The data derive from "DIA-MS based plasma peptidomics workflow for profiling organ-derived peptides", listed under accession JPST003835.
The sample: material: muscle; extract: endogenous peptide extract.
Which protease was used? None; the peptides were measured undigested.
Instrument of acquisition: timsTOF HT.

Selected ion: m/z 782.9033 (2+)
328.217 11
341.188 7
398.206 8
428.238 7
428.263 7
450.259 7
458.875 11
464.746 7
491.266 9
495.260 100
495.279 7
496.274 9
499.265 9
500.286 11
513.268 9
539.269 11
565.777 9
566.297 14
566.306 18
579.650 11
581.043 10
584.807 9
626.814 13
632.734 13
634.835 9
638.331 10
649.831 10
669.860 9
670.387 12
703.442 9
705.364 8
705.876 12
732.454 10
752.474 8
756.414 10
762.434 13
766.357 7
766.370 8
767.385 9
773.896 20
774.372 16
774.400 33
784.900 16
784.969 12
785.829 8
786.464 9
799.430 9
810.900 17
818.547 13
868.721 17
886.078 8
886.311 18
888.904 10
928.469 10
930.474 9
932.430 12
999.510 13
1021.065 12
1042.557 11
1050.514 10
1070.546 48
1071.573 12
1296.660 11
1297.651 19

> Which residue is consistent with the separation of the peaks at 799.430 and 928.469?
The residue matching the gap of 129.039 is glutamate (E), residue mass 129.043.

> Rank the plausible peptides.
* GLRTIEEEAAPEIH - 99%

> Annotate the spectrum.
398.206	y3
495.260	y4
566.297	y5
766.370	y7
428.263	b4
670.387	b6
799.430	b7
928.469	b8
464.746	b8^2+
999.510	b9
1070.546	b10
1296.660	b12
705.364	b13^2+
1042.557	a10
773.896	parent-H2O^2+
774.400	parent-NH3^2+
500.286	internal RTIE

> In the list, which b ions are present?
b4, b6, b7, b8, b9, b10, b12 and b13.

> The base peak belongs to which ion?
The signal at m/z 495.260 corresponds to y4, namely the last 4 residues (PEIH), charge 1+.

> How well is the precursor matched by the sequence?
theoretical_mz=782.9019; error=+1.8 ppm.

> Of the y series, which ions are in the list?
y3, y4, y5 and y7.